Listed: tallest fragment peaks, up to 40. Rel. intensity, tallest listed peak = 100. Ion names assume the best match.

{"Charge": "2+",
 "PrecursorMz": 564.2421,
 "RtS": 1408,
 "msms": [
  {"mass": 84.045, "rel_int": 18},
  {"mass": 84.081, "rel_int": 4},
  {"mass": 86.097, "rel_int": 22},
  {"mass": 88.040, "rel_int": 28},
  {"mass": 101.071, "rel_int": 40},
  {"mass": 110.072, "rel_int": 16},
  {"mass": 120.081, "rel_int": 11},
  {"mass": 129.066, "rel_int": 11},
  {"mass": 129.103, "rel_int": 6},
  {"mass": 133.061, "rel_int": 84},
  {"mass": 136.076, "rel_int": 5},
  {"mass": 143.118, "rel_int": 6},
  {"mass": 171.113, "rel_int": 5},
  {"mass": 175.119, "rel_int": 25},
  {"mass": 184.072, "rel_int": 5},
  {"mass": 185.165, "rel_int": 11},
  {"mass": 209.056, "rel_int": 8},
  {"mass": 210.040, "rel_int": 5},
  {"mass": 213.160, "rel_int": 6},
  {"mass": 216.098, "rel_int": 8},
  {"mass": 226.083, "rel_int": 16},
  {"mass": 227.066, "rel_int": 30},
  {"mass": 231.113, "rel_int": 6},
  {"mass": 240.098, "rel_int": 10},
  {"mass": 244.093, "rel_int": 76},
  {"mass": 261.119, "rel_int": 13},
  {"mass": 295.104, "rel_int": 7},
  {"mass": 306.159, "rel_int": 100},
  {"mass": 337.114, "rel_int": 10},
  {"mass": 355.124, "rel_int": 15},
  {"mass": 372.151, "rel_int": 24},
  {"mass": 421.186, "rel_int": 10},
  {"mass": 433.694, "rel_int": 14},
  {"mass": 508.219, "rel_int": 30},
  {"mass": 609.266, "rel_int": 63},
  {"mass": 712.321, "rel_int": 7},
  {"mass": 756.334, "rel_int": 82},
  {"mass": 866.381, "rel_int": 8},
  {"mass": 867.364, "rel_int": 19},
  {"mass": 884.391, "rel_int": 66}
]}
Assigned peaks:
y1	175.12
y2	306.16
y3	421.19
y4	508.22
y5	609.27
y6	756.33
y7	884.39
b2	244.09
b3	372.15
y7-H2O	866.38
y7-NH3	867.36
y7-H2O^2+	433.69
b2-H2O	226.08
b2-NH3	227.07
b3-NH3	355.12
a1	88.04
a2	216.10
immonium Q-NH3	84.05
immonium Q	101.07
immonium F	120.08
Best candidate: DQQFTSDMR (99%)
Modifications: none
Theoretical neutral mass: 1126.4713 Da
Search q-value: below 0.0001
Protein match: Aminopeptidase N (Pden_4053, A1B9C5)
Species: Paracoccus denitrificans
Observed mass: 1126.470 Da
Order taken from the database: D1-Q2

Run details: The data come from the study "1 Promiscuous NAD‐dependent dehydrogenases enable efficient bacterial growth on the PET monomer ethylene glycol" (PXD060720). Material from Paracoccus denitrificans SD1 was analysed. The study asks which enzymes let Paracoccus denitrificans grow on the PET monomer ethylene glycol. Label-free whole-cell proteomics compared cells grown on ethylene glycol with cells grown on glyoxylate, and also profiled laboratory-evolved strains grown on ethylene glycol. The peptides result from digestion with trypsin. Acquisition: HCD on Orbitrap Exploris 480.